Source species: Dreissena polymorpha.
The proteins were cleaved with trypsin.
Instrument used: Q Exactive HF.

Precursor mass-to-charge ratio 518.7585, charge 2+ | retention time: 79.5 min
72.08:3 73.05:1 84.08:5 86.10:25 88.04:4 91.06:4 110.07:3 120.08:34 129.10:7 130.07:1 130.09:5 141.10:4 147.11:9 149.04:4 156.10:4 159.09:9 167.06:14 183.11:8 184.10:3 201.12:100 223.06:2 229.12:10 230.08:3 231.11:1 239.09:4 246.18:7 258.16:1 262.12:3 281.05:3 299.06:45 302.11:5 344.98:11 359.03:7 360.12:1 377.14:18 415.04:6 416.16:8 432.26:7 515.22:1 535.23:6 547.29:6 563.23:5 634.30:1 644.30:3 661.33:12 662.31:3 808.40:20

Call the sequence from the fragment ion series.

Since the precursor at m/z 518.7585 has charge 2+, its neutral mass is 1035.502 Da.

y series read C-terminus first; origin at water plus a proton (19.018):
y1 147.11: +128.09 = K
y2 246.18: +99.07 = V
y3 432.26: +186.08 = W
y4 547.29: +115.03 = D
y5 661.33: +114.04 = N
y6 808.40: +147.07 = F
Taking the last y ion from MH+ leaves 228.11 = tentatively D + L/I, or E + V, or M + P, order unknown

Sequence with mass gaps: {228.11}FNDWVK.

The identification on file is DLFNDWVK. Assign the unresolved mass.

228.11 = DL (calculated 228.111)
Calculated mass 1035.503 Da; observed 1035.502 Da.

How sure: confident
Interpreted peaks:
147.11,y1
246.18,y2
432.26,y3
547.29,y4
661.33,y5
808.40,y6
229.12,b2
129.10,y1-H2O
130.09,y1-NH3
644.30,y5-NH3
88.04,a1
201.12,a2
230.08,int. ND
262.12,int. FN
302.11,int. DW
377.14,int. FND
416.16,int. NDW
515.22,int. NDWV
563.23,int. FNDW
72.08,immonium V
84.08,immonium K-NH3
86.10,immonium L/I
120.08,immonium F
159.09,immonium W